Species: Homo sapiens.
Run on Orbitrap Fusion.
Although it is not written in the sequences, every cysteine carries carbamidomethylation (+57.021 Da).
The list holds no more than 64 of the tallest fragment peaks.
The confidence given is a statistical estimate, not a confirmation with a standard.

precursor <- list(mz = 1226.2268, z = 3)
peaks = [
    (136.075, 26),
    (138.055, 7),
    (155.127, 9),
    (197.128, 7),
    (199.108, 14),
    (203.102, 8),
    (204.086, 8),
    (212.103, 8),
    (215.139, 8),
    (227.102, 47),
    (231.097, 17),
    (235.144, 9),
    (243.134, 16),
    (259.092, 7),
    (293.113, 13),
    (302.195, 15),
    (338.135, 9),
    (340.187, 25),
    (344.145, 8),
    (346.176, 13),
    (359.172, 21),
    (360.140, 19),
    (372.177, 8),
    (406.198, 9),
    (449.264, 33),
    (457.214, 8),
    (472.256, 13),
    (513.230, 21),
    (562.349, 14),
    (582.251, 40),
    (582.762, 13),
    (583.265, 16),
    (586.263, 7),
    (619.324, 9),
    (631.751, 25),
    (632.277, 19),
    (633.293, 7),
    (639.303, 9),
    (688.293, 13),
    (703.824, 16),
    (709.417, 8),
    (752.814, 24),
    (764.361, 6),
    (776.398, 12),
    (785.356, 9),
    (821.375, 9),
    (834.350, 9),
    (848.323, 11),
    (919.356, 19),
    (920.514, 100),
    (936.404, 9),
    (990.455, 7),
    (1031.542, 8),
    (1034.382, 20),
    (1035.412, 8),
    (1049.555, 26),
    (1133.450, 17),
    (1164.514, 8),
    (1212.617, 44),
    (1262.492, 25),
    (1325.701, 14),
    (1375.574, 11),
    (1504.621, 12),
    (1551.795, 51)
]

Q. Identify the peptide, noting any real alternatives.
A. SR[Label:13C(6)15N(4)]GSDS[Phospho]PAADVEIEYVTEEPEIYEPNFIFFK[Label:13C(6)15N(2)]
Estimated confidence: high

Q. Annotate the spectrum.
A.
136.075: imm Y
155.127: y1
199.108: int EP-CO
203.102: int TE-CO
212.103: int PN
215.139: int EI-CO
227.102: int EP
231.097: int TE
243.134: int EI
259.092: int EE
293.113: int EY
302.195: y2
340.187: int PEI
344.145: int DVE
359.172: int PNF
360.140: int TEE
372.177: int EIE
406.198: int IEY
449.264: y3
472.256: int PNFI
513.230: b5
562.349: y4
582.251: b6-H3PO4
582.762: b12-H3PO4++
583.265: int PAADVE
619.324: int PNFIF
631.751: b12++
639.303: b13-H3PO4++
688.293: b13++
703.824: b14-H3PO4++
709.417: y5
752.814: b14++
776.398: y12++
785.356: b15-H3PO4++
821.375: b9-H3PO4
834.350: b15++
848.323: b8
919.356: b9
920.514: y7
936.404: b10-H3PO4
1031.542: y8-H2O
1034.382: b10
1049.555: y8
1133.450: b11
1164.514: b12-H3PO4
1212.617: y9
1262.492: b12
1325.701: y10
1375.574: b13
1504.621: b14
1551.795: y12

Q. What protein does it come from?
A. Splicing factor 3B subunit 2 (SF3B2, Q13435), residues 357 to 387.

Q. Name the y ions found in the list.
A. y1, y2, y3, y4, y5, y7, y8, y9, y10 and y12.